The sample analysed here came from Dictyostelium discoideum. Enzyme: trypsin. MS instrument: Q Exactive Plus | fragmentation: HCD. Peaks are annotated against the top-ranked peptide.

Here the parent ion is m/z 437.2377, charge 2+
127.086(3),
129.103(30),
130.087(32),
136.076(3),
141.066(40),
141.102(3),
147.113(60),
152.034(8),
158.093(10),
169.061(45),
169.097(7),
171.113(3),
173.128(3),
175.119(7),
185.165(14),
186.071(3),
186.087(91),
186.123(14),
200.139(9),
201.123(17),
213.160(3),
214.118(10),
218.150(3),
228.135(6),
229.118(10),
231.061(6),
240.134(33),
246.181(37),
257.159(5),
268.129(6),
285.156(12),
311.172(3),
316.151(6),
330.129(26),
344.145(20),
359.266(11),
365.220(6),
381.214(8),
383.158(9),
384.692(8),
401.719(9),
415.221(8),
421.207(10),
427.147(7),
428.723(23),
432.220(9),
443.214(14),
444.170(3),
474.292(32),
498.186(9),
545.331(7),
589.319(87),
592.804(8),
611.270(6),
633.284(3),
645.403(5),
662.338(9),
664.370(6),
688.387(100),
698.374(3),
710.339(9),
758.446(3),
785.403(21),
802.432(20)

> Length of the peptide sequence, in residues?
Residue count: 8.

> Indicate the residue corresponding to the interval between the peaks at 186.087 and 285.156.
Measured gap 99.069 versus residue mass 99.068: a match to valine (V).

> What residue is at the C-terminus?
Lysine (K)

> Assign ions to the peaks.
y1 147.113, y2 246.181, y3 359.266, y4 474.292, y5 589.319, y6 688.387, y7 802.432, y7++ 401.719, b2 186.087, b3 285.156, y1-H2O 129.103, y1-NH3 130.087, y7-NH3 785.403, b2-NH3 169.061, b3-NH3 268.129, b4-NH3 383.158, b5-NH3 498.186, b6-NH3 611.270, b7-NH3 710.339, a2 158.093, a3 257.159, p-NH3++ 428.723, internal IV-CO 185.165, internal NV-CO 186.123, internal DI-CO 201.123, internal IV 213.160, internal NV 214.118, internal DI 229.118, internal DD 231.061, internal VDD 330.129, internal DDI 344.145, internal VDDI 443.214, internal NVDD 444.170

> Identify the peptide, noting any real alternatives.
ANVDDIVK, probability 99%